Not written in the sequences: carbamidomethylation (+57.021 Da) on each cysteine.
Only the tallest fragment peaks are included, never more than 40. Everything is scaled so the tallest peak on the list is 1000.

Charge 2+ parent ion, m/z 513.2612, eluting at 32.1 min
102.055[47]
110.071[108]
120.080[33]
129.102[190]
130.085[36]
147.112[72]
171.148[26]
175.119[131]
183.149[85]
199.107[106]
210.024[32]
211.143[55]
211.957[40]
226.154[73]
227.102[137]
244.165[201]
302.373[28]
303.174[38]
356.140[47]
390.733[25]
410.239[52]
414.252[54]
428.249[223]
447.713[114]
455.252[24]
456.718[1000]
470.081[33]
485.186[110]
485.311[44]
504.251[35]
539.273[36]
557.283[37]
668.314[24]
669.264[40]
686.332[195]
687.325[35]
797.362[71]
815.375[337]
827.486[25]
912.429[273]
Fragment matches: 147.112 (y(1)) | 244.165 (y(2)) | 428.249 (y(4)) | 686.332 (y(6)) | 815.375 (y(7)) | 912.429 (y(8)) | 456.718 (y(8)++) | 211.143 (b(2)) | 129.102 (y(1)-H2O) | 130.085 (y(1)-NH3) | 226.154 (y(2)-H2O) | 410.239 (y(4)-H2O) | 797.362 (y(7)-H2O) | 447.713 (y(8)-H2O++) | 183.149 (a(2)) | 504.251 (precursor-H2O++) | 199.107 (int PE-CO) | 227.102 (int PE) | 356.140 (int PEE) | 485.186 (int PEEE) | 669.264 (int PEEEPS) | 102.055 (E immonium) | 687.325 (y(6) 13C)
First choice: LPEEEPSPK 99%
Elemental formula: C45H72N10O17
Error: +0.2 ppm
Bonds covered: 6 of 8
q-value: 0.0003
Protein: Formin-2 (Fmn2, Q9JL04)
Observed mass: 1024.508 Da
Order not shown by the fragments: P6-S7

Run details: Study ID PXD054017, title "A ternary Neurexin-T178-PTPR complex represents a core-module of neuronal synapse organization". Species in the dataset: Mus musculus and Rattus norvegicus. Conditions of this sample: material: brain membrane fraction; treatment: none (input membranes); method: Q Exactive HF-X, HCD top25. Digested with trypsin. Fragment ions were generated by HCD.